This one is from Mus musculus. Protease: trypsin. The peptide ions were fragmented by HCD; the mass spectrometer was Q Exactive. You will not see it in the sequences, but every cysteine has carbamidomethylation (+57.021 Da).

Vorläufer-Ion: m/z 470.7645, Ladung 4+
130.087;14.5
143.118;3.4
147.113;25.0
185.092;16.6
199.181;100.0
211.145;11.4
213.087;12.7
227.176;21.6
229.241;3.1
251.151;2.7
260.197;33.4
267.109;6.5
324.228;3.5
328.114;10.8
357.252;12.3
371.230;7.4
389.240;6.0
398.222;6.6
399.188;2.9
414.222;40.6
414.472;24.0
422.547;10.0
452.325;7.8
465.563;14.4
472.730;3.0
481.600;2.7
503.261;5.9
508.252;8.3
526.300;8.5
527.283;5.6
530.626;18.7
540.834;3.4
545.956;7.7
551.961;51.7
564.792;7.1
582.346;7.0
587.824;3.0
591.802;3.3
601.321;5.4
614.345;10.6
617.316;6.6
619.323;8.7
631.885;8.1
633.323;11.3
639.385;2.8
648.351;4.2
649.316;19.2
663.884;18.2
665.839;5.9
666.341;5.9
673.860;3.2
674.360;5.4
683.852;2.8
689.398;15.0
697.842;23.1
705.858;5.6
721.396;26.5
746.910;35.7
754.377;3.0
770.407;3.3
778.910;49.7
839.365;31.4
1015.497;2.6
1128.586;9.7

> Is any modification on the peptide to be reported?
Yes, list oxidation on M7.

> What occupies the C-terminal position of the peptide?
That is lysine (K).

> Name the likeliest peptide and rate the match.
1. LIPDDVM[+15.9949]TRLALHELK	99%

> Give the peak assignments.
130.087  y1-NH3+
147.113  y1+
185.092  internal PD-CO
199.181  a2+
211.145  internal IP
213.087  internal PD
227.176  b2+
251.151  internal LH
260.197  y2+
267.109  internal HE
324.228  b3+
328.114  internal PDD
371.230  y3-H2O+
389.240  y3+
414.222  y14++++
414.472  y14++++ iso1
526.300  y4+
540.834  y9++
551.961  y14+++
582.346  y10-CH4SO++
614.345  y10++
631.885  y11-CH4SO++
639.385  y5+
663.884  y11++
689.398  y12-CH4SO++
721.396  y12++
746.910  y13-CH4SO++
778.910  y13++